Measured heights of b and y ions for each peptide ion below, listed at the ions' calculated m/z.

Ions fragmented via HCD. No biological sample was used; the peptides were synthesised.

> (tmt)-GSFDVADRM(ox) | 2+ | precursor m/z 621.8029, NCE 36
166.0532 40 = y1
287.1917 60 = b1
304.1471 30 = y5^2+
322.1544 80 = y2
374.2237 60 = b2
521.2921 80 = b3
539.2800 140 = b8^2+
607.2868 70 = y5
636.3190 999 = b4
735.3875 270 = b5
806.4246 180 = b6
921.4515 420 = b7

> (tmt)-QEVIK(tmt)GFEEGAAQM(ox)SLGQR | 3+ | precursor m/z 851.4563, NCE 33
175.1190 642 = y1
358.2288 500 = b1
360.1990 214 = y3
473.2831 143 = y4
487.2714 500 = b2
528.8445 714 = b5^2+
557.3552 357 = b6^2+
560.3151 214 = y5
586.3398 357 = b3
630.8895 500 = b7^2+
695.4108 999 = b8^2+
699.4238 214 = b4
759.9321 856 = b9^2+
788.4427 428 = b10^2+
823.9614 714 = b11^2+
835.4091 143 = y7
859.4799 714 = b12^2+
906.4462 143 = y8
923.5092 428 = b13^2+
927.4725 71 = y15^2+
984.0145 71 = y16^2+
1033.5487 71 = y17^2+
1034.5048 214 = y10
1098.0701 143 = y18^2+
1163.5474 71 = y11
1189.6250 143 = b18^2+

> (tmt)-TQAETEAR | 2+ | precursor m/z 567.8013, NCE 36
175.1190 599 = y1
246.1561 999 = y2
331.2179 140 = b1
459.2765 120 = b2
476.2463 160 = y4
530.3136 80 = b3
659.3562 370 = b4
760.4039 240 = b5
804.3846 220 = y7
889.4465 669 = b6
960.4836 200 = b7

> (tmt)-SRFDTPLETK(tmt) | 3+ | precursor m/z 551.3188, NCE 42
237.1553 110 = b2^2+
310.6895 20 = b3^2+
317.2022 20 = b1
368.2030 999 = b4^2+
376.2757 180 = y1
408.7551 10 = y5^2+
418.7268 60 = b5^2+
467.2532 40 = b6^2+
473.3033 20 = b2
477.3234 260 = y2
523.7952 40 = b7^2+
606.3660 200 = y3
620.3718 10 = b3
735.3987 70 = b4
816.5028 90 = y5
836.4464 20 = b5
917.5505 40 = y6
1175.6259 10 = b8

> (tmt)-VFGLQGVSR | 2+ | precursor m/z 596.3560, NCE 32
175.1190 450 = y1
262.1510 60 = y2
329.2386 739 = b1
361.2194 30 = y3
418.2408 100 = y4
432.2403 10 = y8^2+
476.3070 200 = b2
533.3285 180 = b3
546.2994 70 = y5
646.4125 310 = b4
659.3835 60 = y6
716.4050 310 = y7
774.4711 270 = b5
831.4926 519 = b6
863.4734 999 = y8
930.5610 300 = b7
1017.5930 230 = b8

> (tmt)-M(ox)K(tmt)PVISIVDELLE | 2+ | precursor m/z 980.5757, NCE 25
261.1445 30 = y2
374.2286 10 = y3
622.3961 60 = b7^2+
671.9302 110 = b8^2+
729.4437 190 = b9^2+
734.4635 20 = b2
793.9650 490 = b10^2+
850.5071 999 = b11^2+
907.0491 649 = b12^2+
1043.6687 20 = b5
1243.7848 10 = b7
1342.8533 10 = b8

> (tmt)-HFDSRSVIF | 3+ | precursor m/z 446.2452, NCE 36
166.0863 639 = y1
184.1182 70 = b1^2+
279.1703 30 = y2
315.1659 80 = b3^2+
367.2291 500 = b1
412.2191 20 = y7^2+
436.7325 769 = b5^2+
480.2485 989 = b6^2+
514.2975 70 = b2
529.7827 400 = b7^2+
586.3247 40 = b8^2+
629.3245 999 = b3
708.4039 90 = y6
716.3565 80 = b4
823.4308 60 = y7
959.4896 40 = b6
1058.5581 40 = b7

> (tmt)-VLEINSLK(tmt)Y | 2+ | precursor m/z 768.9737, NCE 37
329.2386 739 = b1
442.3227 450 = b2
539.3391 500 = y2
571.3653 999 = b3
652.4232 230 = y3
678.4368 619 = b8^2+
684.4493 470 = b4
739.4551 360 = y4
798.4922 460 = b5
853.4981 639 = y5
885.5243 420 = b6
966.5822 519 = y6
998.6083 300 = b7
1095.6248 470 = y7
1208.7089 859 = y8